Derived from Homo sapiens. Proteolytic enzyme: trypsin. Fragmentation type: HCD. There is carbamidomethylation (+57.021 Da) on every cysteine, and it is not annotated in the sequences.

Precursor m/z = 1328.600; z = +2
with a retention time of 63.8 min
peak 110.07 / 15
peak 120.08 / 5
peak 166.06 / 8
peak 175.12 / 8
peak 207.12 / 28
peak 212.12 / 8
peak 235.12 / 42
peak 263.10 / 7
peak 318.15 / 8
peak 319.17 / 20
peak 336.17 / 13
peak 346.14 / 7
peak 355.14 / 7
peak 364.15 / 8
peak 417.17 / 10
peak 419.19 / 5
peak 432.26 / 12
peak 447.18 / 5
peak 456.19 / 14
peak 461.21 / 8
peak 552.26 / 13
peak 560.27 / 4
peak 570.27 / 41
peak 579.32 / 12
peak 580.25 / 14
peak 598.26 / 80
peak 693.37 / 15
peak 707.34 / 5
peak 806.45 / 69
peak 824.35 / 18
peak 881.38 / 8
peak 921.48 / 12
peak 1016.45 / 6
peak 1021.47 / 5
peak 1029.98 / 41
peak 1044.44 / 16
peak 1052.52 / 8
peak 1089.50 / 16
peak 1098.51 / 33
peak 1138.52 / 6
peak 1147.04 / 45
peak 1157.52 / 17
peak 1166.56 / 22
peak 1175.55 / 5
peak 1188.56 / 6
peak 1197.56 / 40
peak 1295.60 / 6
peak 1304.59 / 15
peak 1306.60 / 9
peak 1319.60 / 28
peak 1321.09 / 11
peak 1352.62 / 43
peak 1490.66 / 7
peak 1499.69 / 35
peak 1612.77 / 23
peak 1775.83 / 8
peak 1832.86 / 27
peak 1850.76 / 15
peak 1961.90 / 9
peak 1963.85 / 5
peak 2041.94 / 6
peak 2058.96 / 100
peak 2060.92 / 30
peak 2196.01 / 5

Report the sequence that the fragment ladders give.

The precursor ion at m/z 1328.600 carries charge 2+, so its neutral mass is 2655.185 Da.

y ions, from the C-terminus, starting at water plus a proton (19.018):
y1 175.12: +156.10 = R
y3 319.17: +144.05 = a gap that may be G + S (this step gives no order)
y4 432.26: +113.09 = L/I
y5 579.32: +147.06 = F
y6 693.37: +114.05 = N
y7 806.45: +113.08 = L/I
y8 921.48: +115.03 = D
y9 1052.52: +131.04 = M
y10 1166.56: +114.04 = N
y11 1295.60: +129.04 = E
y12 1352.62: +57.02 = G
y13 1499.69: +147.07 = F
y14 1612.77: +113.08 = L/I
y15 1775.83: +163.06 = Y
y16 1832.86: +57.03 = G
y17 1961.90: +129.04 = E
y18 2058.96: +97.06 = P
y19 2196.01: +137.05 = H
Interval from the last y ion to the full peptide (MH+): 460.18 = a gap, not read here

b ions in order from the N-terminus, measured from a proton (1.007):
b2 263.10: +262.09 = a gap that may be D + F, or M + M (this step gives no order)
b3 364.15: +101.05 = T
b5 598.26: +234.11 = a gap that may be A + Y, or F + S, or H + P (this step gives no order)
b7 824.35: +226.09 = a gap that may be E + P (this step gives no order)
b8 881.38: +57.03 = G
b9 1044.44: +163.06 = Y
b10 1157.52: +113.08 = L/I
b11 1304.59: +147.07 = F
b ion 1490.66: +186.07 = a gap that may be W, or A + D, or E + G (this step gives no order)
b ion 1850.76: +360.10 = a gap, not read here
b ion 1963.85: +113.09 = L/I

Joining the ladders at b 364.15 and y 2196.01: 97.04 = P

Combined: [gap 262.09]TPHPEGYLFGENMDLNFL[gap 144.05]R. These steps give only the mass of each gap. Mass does not tell L from I, so L stands for either.

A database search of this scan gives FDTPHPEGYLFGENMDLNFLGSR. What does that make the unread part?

- FD: calculated 262.095, observed 262.09
- GS: calculated 144.053, observed 144.05
Total: 2655.206 Da calculated, 2655.185 Da from the precursor.

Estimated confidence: very likely
Labelled peaks:
immonium H 110.07
immonium F 120.08
y1 175.12
internal PH-CO 207.12
internal PH 235.12
b2 263.10
internal TPH-H2O 318.15
y3 319.17
internal TPH 336.17
b3 364.15
y4 432.26
internal PEGY 447.18
internal PEGYL 560.27
a5 570.27
y5 579.32
b5-H2O 580.25
b5 598.26
y6 693.37
internal PEGYLF 707.34
y7 806.45
b7 824.35
b8 881.38
y8 921.48
a9 1016.45
y18-NH3^2 1021.47
y18^2 1029.98
b9 1044.44
y9 1052.52
y19-H2O^2 1089.50
y19^2 1098.51
y20-NH3^2 1138.52
y20^2 1147.04
b10 1157.52
y10 1166.56
y21-H2O^2 1188.56
y21^2 1197.56
y11 1295.60
b11 1304.59
parent-H2O^2 1319.60
y12 1352.62
b13 1490.66
y13 1499.69
y14 1612.77
y15 1775.83
y16 1832.86
b16 1850.76
y17 1961.90
b17 1963.85
y18-NH3 2041.94
y18 2058.96
y19 2196.01